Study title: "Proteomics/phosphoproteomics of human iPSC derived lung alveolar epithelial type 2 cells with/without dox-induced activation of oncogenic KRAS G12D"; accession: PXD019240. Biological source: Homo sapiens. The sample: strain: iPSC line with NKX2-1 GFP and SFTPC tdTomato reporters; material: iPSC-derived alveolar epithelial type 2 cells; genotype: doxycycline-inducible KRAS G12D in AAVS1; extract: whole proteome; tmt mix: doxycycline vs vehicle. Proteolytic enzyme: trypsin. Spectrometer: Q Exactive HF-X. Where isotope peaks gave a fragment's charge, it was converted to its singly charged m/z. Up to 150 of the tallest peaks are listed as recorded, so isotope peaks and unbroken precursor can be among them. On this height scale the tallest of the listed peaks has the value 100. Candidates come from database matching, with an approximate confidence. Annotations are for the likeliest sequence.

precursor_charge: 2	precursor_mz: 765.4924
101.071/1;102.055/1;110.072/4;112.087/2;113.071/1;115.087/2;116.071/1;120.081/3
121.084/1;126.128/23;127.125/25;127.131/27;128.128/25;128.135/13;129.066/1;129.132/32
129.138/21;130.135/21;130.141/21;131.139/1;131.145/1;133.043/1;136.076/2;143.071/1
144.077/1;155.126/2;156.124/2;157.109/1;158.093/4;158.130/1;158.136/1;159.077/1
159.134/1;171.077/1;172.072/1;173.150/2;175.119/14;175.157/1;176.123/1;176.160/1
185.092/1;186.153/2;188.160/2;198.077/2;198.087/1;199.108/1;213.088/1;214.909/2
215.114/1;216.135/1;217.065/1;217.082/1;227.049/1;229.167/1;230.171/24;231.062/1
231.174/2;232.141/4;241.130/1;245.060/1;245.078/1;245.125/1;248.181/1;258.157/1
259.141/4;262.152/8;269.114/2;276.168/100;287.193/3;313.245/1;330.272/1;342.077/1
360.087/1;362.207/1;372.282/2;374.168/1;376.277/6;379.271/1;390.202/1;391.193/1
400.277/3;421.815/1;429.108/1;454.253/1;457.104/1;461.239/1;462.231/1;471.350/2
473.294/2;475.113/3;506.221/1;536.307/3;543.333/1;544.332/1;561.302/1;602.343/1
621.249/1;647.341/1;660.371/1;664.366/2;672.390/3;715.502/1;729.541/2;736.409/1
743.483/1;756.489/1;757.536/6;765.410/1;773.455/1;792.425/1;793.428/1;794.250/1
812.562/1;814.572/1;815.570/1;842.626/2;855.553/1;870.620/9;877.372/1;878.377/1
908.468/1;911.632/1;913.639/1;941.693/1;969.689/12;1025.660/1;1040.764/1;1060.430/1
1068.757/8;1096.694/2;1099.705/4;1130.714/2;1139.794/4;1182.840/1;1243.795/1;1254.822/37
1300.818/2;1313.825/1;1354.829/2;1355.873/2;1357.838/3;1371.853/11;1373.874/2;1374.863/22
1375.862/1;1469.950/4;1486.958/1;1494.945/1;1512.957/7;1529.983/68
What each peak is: y1 at 175.119, y2 at 276.168, y3 at 391.193, y4 at 462.231, y5 at 561.302, y6 at 660.371, y7 at 773.455, y8 at 1130.714, y9 at 1243.795, b1 at 287.193, b2 at 400.277, b3 at 757.536, b4 at 870.620, b5 at 969.689, b6 at 1068.757, b7 at 1139.794, b8 at 1254.822, b9 at 1355.873, y1-H2O at 157.109, y1-NH3 at 158.093, y2-H2O at 258.157, y2-NH3 at 259.141, y3-NH3 at 374.168, a2 at 372.282, a3 at 729.541, a4 at 842.626, a5 at 941.693, a6 at 1040.764, parent-H2O 2+ at 756.489, parent at 1529.983, int(DT) at 217.082, int(IK(+229.16)) at 471.350, R-NH3 immonium at 112.087, intact tag at 230.171, reporter at 126.128, reporter at 127.125, reporter at 127.131, reporter at 128.128, reporter at 128.135, reporter at 129.132, reporter at 129.138, reporter at 130.135, reporter at 130.141, reporter at 131.139, reporter at 131.145, y1 isotope at 176.123, intact tag isotope at 231.174
Top hit: (+229.16)-GIK(+229.16)LVVADTR (secure, 99%)
Modifications: a TMT 6/10/11-plex tag on the N-terminus and a TMT 6/10/11-plex tag on K3; Chemical formula: C63[13C]8H126N16[15N]2O18; Calculated monoisotopic mass: 1528.9707 Da; Error: -0.3 ppm; Share of listed intensity explained: 75%; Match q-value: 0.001; Protein match: Ubiquitin-like modifier-activating enzyme 1 (UBA1, P22314); Measured neutral mass: 1528.970 Da